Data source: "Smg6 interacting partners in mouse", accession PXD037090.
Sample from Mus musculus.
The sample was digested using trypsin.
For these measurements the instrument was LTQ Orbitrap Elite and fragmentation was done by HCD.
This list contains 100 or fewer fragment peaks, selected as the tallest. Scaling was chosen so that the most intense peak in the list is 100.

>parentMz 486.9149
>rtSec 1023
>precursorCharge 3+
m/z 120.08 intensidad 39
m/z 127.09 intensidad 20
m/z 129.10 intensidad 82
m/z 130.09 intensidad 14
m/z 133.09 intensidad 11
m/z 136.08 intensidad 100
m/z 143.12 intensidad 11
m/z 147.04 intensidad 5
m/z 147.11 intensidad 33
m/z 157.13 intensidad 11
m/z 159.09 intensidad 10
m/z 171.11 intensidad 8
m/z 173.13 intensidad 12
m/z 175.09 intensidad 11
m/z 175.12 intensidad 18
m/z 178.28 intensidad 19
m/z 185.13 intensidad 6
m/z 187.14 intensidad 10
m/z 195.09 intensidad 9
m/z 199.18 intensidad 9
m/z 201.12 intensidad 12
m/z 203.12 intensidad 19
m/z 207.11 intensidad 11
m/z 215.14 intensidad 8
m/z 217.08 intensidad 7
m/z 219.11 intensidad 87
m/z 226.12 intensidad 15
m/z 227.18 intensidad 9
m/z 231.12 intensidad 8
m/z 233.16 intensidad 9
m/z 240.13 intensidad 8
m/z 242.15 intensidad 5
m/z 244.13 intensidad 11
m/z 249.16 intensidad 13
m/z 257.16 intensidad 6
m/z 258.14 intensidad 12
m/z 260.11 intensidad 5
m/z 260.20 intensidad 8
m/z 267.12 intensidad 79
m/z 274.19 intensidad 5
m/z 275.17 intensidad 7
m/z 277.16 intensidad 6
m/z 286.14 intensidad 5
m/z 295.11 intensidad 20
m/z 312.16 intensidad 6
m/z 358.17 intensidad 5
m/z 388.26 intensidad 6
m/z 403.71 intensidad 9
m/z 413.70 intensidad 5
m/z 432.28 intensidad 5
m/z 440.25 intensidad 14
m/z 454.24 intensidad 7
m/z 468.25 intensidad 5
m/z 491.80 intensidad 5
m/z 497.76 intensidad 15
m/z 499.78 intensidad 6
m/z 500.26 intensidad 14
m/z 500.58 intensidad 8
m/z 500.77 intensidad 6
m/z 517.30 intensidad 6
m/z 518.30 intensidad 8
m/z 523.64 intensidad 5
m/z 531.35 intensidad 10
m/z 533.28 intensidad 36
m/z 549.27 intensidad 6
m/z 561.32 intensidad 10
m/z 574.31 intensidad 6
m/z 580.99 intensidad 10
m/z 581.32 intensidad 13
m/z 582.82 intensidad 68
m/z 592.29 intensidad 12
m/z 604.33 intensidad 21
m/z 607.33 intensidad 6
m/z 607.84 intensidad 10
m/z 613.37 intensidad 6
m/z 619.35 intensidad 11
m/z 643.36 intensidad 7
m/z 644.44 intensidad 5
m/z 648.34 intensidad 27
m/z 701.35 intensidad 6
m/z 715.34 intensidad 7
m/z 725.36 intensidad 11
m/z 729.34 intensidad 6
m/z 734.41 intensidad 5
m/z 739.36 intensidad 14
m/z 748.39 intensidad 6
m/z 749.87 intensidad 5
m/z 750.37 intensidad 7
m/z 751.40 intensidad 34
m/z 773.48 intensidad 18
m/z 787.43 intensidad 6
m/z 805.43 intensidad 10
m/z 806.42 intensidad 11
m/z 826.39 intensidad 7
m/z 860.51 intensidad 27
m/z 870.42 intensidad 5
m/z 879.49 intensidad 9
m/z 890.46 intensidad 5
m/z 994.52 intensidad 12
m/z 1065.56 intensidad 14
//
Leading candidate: YMVADKFSELQK
Est. probability: 0.99
PTMs: none | Monoisotopic mass: 1457.7225 Da | Bond coverage: 11 of 11 | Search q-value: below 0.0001 | Protein match: Serine/threonine-protein phosphatase 2A 65 kDa regulatory subunit A beta isoform (Ppp2r1b, Q7TNP2) | Position in protein: 273-284 | Taxon: Mus musculus | Stretches of unproven order: none
Matched peaks: imm. F = 120.08, y1-H2O = 129.10, y1-NH3 = 130.09, imm. Y = 136.08, internal VA-CO = 143.12, y1 = 147.11, internal VA = 171.11, internal MV-CO = 203.12, internal SE = 217.08, internal MV = 231.12, internal LQ = 242.15, internal DK = 244.13, y2-H2O = 257.16, y2-NH3 = 258.14, a2 = 267.12, y2 = 275.17, internal VAD = 286.14, b2 = 295.11, y3 = 388.26, y7(2+) = 440.25, y8(2+) = 497.76, y4 = 517.30, y9(2+) = 533.28, y10-NH3(2+) = 574.31, y10(2+) = 582.82, y5 = 604.33, y11(2+) = 648.34, y6 = 751.40, y7 = 879.49, y8 = 994.52, y9 = 1065.56